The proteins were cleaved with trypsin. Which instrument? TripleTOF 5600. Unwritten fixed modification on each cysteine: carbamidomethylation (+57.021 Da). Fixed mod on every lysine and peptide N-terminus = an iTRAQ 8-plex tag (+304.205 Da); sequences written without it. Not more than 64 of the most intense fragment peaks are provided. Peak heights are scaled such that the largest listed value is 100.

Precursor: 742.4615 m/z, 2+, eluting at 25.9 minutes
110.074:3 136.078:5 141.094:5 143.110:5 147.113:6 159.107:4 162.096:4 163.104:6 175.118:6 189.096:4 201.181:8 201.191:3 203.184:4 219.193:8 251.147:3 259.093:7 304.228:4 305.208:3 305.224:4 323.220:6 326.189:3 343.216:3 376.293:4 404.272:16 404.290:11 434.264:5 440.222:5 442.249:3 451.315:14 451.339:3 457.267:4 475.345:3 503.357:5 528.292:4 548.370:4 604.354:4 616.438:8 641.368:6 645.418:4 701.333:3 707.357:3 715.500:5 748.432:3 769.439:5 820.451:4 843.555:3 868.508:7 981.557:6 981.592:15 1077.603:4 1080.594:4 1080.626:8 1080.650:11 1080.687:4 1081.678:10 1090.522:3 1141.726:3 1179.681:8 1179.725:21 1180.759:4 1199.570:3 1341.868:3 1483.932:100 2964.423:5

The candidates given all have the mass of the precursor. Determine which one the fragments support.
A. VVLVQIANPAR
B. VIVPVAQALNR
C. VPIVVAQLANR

A, that is, VVLVQIANPAR. Matching the b and y ions to the spectrum gives 12 for A, 4 for B and 2 for C.

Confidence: secure
Labelled peaks: prec+ at 1483.93; y9+ at 981.59; y10+ at 1080.65; b3+ at 616.44; y8+ at 868.51; y6+ at 641.37; y1+ at 175.12; y7+ at 769.44; b4+ at 715.50; b2+ at 503.36; y4-NH3+ at 440.22; a1+ at 376.29; y5+ at 528.29; b5+ at 843.56; b8+ at 1141.73